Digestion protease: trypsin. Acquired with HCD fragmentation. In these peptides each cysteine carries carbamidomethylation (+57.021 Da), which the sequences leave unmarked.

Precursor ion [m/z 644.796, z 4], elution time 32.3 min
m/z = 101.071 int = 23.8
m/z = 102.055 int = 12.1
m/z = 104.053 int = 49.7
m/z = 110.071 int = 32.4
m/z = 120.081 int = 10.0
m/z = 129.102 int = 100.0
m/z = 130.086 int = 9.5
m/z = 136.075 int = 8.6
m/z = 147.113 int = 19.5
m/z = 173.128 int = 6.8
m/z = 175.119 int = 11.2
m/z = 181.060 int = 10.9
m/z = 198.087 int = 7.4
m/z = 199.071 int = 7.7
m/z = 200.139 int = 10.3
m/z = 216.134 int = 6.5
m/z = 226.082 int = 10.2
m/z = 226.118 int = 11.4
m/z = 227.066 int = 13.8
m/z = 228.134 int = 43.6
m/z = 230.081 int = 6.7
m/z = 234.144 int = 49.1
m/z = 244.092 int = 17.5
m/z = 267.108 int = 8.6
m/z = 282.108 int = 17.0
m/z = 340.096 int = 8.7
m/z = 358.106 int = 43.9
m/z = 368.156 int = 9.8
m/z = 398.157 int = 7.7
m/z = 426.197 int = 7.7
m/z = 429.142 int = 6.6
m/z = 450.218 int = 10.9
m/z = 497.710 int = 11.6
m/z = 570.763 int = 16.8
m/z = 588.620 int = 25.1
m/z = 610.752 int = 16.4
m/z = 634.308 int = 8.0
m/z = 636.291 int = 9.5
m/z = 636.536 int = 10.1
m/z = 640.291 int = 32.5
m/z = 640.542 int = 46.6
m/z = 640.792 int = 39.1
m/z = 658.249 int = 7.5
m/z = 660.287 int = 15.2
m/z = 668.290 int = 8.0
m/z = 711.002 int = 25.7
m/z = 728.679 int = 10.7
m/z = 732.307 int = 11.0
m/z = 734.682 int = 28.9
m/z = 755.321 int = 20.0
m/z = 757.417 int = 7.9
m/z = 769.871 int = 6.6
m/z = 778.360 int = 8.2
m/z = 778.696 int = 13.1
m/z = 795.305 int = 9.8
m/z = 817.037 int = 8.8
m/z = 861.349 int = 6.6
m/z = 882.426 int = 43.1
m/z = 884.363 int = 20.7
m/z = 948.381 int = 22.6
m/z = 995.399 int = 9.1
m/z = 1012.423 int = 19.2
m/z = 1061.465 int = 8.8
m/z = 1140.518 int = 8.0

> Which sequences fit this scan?
QDMATEHPQAEVVKQESSMSESK (confident, 99%)

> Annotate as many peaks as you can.
101.071 (a1), 102.055 (E immonium), 104.053 (M immonium), 110.071 (H immonium), 129.102 (y1-H2O), 130.086 (y1-NH3), 147.113 (y1), 216.134 (y2-H2O), 226.082 (b2-H2O), 226.118 (PQ internal), 227.066 (b2-NH3), 234.144 (y2), 244.092 (b2), 267.108 (EH internal), 358.106 (b3-NH3), 368.156 (TEH internal), 398.157 (b7-H2O^2), 426.197 (PQAE internal), 429.142 (b4-NH3), 450.218 (y4), 497.710 (y9-H2O^2), 570.763 (y10^2), 588.620 (y16^3), 610.752 (b11-H2O^2), 634.308 (y17^3), 640.291 (prec-H2O^4), 640.542 (prec-NH3^4), 640.792 (prec-NH3^4 iso1), 658.249 (b6-H2O), 660.287 (b12-H2O^2), 668.290 (y6), 711.002 (y19^3), 734.682 (y20^3), 755.321 (y7), 769.871 (y14^2), 778.360 (y21^3), 778.696 (y21^3 iso1), 795.305 (b7-H2O), 882.426 (y16^2), 884.363 (y8), 995.399 (y9-NH3), 1012.423 (y9), 1140.518 (y10)

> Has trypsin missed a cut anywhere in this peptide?
1, C-terminal to K14.

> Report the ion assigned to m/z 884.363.
What appears at m/z 884.363 is y8, namely the last 8 residues (ESSMSESK), charge 1+.

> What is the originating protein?
NK-tumor recognition protein (NKTR, P30414), residues 1164 to 1186.

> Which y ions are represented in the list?
y1, y2, y4, y6, y7, y8, y9, y10, y14, y16, y17, y19, y20 and y21.